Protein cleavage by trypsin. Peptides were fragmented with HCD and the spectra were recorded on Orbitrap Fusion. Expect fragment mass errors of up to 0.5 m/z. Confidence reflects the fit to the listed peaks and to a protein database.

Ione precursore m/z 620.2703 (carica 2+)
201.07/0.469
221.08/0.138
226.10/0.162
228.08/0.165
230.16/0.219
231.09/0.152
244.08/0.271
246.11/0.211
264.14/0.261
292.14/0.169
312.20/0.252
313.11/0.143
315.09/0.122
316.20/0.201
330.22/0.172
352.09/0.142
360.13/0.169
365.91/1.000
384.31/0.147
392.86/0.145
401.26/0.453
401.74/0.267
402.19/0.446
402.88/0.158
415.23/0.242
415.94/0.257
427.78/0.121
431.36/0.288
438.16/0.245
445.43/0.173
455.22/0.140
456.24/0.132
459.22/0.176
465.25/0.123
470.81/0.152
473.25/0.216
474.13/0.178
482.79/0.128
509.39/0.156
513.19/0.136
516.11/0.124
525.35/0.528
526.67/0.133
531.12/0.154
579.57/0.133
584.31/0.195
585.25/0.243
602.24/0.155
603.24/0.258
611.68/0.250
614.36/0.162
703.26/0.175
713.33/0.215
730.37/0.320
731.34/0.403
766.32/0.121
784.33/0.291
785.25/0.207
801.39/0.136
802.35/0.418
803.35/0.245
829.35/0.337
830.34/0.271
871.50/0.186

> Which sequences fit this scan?
VTEEGSQASSSSA (prob. 0.99)

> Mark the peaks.
201.07 -> b2, 246.11 -> y3-H2O, 264.14 -> y3, 312.20 -> b3-H2O, 330.22 -> b3, 438.16 -> y5, 459.22 -> b4, 516.11 -> b5, 585.25 -> b6-H2O, 603.24 -> b6, 713.33 -> b7-H2O, 731.34 -> b7, 784.33 -> b8-H2O, 802.35 -> b8, 803.35 -> b8 13C

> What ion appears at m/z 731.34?
m/z 731.34 is b7: the first 7 residues (VTEEGSQ), charge 1+.